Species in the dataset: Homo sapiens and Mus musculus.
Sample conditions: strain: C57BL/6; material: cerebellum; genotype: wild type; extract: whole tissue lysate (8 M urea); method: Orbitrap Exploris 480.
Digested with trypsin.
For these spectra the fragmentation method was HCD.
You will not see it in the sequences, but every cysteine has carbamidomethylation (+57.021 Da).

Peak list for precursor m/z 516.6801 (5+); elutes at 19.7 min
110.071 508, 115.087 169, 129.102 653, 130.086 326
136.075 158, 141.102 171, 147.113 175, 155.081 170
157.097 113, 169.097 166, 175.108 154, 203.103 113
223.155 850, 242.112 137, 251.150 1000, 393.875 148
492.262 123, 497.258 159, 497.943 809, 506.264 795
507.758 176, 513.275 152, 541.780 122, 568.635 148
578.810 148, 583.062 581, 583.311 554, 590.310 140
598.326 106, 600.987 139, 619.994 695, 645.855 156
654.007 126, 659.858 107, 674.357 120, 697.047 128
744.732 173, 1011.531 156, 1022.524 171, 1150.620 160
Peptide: HLPGSPSIRTPEKPAPGSATGKHEK
Est. probability: 90%
Modified residues: none; Chemical formula: C112H183N35O35; Bonds covered: 8 of 24; Protein match: Ankyrin-2 (Ank2, Q8C8R3); Protein positions: 1896-1920; Order not fixed by the main ion series: H1-L2, G4-S5, P6-K13, P16-T20, G21-E24
Marked peaks: 251.150 [b2] | 223.155 [a2] | 506.264 [y10++] | 129.102 [y1-H2O] | 110.071 [H immonium] | 130.086 [y1-NH3] | 147.113 [y1] | 744.732 [y22+++] | 141.102 [internal PA-CO] | 155.081 [internal PG] | 169.097 [internal PA] | 497.258 [y10-H2O++] | 645.855 [y13-NH3++] | 1011.531 [y10] | 513.275 [precursor-NH3^5] | 393.875 [y12+++] | 590.310 [y12++] | 242.112 [internal PGS] | 492.262 [b5] | 541.780 [y11++] | 598.326 [y5]